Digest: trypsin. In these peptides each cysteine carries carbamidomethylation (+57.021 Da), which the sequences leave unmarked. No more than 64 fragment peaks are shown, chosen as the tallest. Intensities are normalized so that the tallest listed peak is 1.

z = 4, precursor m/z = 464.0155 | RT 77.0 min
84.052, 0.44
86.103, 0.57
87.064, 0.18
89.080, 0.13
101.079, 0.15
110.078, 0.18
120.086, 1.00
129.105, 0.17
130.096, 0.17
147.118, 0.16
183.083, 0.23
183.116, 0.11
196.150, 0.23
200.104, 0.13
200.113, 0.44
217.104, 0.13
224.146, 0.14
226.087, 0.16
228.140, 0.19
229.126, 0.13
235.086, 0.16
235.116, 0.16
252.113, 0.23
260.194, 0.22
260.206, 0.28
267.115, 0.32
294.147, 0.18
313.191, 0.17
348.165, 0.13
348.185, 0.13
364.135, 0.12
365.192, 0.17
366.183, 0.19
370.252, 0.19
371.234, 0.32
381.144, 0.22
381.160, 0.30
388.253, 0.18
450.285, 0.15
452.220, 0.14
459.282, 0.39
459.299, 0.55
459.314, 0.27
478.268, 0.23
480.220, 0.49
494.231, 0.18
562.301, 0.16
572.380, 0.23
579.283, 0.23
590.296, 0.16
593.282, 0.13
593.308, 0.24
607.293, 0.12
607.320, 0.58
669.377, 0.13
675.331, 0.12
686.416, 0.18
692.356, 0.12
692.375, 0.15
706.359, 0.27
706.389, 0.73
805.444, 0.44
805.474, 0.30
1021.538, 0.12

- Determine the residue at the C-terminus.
  K = lysine.

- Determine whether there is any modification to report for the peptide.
  No, none to report.

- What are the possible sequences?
  LLNHEVVFSQNIAQLK, probability 99%

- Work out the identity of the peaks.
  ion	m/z
y1	147.118
y2	260.194
internal-IAQ	313.191
internal-LNH	365.192
y3-NH3	371.234
y3	388.253
a4	450.285
y4	459.299
b4	478.268
internal-NHEV	480.220
internal-LNHE	494.231
y5	572.380
b5-NH3	590.296
b5	607.320
y6-NH3	669.377
y6	686.416
b6	706.389
b7	805.444
b9-H2O	1021.538

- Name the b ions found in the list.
  b4, b5, b6 and b7.

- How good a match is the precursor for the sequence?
  With a calculated m/z of 464.0124, the error comes to +6.6 ppm.

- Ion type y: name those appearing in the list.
  y1, y2, y3, y4, y5 and y6.

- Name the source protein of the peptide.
  Phosphoglycerate kinase (pgk, Q9ZJP1, Helicobacter pylori), residues 92 to 107.